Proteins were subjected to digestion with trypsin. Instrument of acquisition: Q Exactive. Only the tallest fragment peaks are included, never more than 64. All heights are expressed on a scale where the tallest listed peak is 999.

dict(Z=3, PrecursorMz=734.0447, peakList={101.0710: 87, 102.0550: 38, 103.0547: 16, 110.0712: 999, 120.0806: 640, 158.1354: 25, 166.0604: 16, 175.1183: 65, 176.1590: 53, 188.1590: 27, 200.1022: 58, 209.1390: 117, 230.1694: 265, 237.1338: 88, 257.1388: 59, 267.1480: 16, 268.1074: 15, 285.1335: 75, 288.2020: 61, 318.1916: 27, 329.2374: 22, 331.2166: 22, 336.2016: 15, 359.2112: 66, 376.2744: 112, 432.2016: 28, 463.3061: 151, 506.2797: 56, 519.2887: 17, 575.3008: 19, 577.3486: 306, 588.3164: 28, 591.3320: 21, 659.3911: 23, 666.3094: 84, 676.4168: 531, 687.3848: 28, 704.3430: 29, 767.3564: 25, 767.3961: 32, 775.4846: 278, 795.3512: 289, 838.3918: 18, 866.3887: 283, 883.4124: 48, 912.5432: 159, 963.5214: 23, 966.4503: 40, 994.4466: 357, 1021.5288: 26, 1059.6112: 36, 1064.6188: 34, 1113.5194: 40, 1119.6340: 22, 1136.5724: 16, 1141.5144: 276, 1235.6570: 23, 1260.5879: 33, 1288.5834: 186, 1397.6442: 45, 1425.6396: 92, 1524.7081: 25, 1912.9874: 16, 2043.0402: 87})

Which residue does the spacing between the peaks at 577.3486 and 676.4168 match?
With a residue mass of 99.0684, valine (V) matches the gap of 99.0682.

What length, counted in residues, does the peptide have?
Number of residues: 14.

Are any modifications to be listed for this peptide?
Yes, the peptide carries a TMT 6/10/11-plex tag on the N-terminus, carbamidomethylation on C3 and a TMT 6/10/11-plex tag on K14.

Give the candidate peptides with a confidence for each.
(tmt)-EFC(cam)EAQFFHVVNSK(tmt)
Chance of being right: 0.99

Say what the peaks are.
Imm-Q = 101.0710, Imm-E = 102.0550, Imm-H = 110.0712, Imm-F = 120.0806, int(AQ) = 200.1022, int(HV-CO) = 209.1390, cleaved tag = 230.1694, int(HV) = 237.1338, int(FH-CO) = 257.1388, int(FH) = 285.1335, a1 = 331.2166, int(HVV) = 336.2016, b1 = 359.2112, y1 = 376.2744, int(FFH) = 432.2016, y2 = 463.3061, b2 = 506.2797, y3 = 577.3486, y4-NH3 = 659.3911, b3 = 666.3094, y4 = 676.4168, a4 = 767.3564, y5 = 775.4846, b4 = 795.3512, a5 = 838.3918, b5 = 866.3887, y6 = 912.5432, a6 = 966.4503, b6 = 994.4466, y7 = 1059.6112, a7 = 1113.5194, b7 = 1141.5144, a8 = 1260.5879, b8 = 1288.5834, a9 = 1397.6442, b9 = 1425.6396, b10 = 1524.7081

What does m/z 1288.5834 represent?
The peak at m/z 1288.5834 comes from b8, that is, the first 8 residues (EFCEAQFF), charge 1+.

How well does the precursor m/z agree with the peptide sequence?
The theoretical value, m/z 734.0469, yields a relative error of -3.0 ppm.

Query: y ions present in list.
y1, y2, y3, y4, y5, y6 and y7.

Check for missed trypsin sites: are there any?
Zero.